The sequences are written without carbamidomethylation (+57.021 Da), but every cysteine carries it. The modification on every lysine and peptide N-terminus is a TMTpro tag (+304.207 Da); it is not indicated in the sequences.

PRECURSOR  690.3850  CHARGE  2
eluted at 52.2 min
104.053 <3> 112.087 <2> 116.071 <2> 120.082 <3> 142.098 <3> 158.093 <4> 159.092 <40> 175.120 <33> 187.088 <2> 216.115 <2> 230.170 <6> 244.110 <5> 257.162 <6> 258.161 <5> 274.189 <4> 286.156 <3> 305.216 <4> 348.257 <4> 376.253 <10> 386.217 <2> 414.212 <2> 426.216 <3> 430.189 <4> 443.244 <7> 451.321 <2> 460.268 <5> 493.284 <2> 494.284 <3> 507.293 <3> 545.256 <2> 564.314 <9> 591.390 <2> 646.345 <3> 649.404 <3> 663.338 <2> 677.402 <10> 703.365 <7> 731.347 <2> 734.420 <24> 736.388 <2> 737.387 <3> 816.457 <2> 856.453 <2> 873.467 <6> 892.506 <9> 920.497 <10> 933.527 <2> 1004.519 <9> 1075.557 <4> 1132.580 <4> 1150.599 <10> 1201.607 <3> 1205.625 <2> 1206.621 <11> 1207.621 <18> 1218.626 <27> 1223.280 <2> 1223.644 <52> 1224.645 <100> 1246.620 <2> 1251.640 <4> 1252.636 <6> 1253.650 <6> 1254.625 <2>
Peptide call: AMGIGWWVR (99%)
Chemical formula: C59[13C]7H99N15[15N]2O13S; Calculated monoisotopic mass: 1378.7505 Da; Precursor error: +3.6 ppm; Explained intensity: 43%; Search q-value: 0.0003; Source protein: DmX-like protein 2 (Dmxl2, Q8BPN8); Organism: Mus musculus; Residues whose order the peaks leave open: none
Explained peaks:
159.092 → imm(W)
175.120 → y1
734.420 → b5
920.497 → b6
376.253 → b1
677.402 → b4
892.506 → a6
564.314 → b3
1004.519 → y8
443.244 → y3-NH3
703.365 → y5
257.162 → y2-NH3
873.467 → y7
460.268 → y3
274.189 → y2
348.257 → a1
158.093 → y1-NH3
305.216 → whole tag
430.189 → internal-GWW
649.404 → a4
507.293 → b2
646.345 → y4
104.053 → imm(M)
1205.625 → b8
414.212 → internal-GIGW
112.087 → imm(R-NH3)
816.457 → y6
856.453 → y7-NH3

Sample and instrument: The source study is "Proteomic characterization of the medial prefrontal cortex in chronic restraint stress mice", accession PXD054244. Derived from Mus musculus. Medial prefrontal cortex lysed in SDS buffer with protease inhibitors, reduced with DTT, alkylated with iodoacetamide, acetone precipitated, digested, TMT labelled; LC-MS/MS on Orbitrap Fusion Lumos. Proteins were digested with trypsin. Data were collected on Orbitrap Fusion Lumos.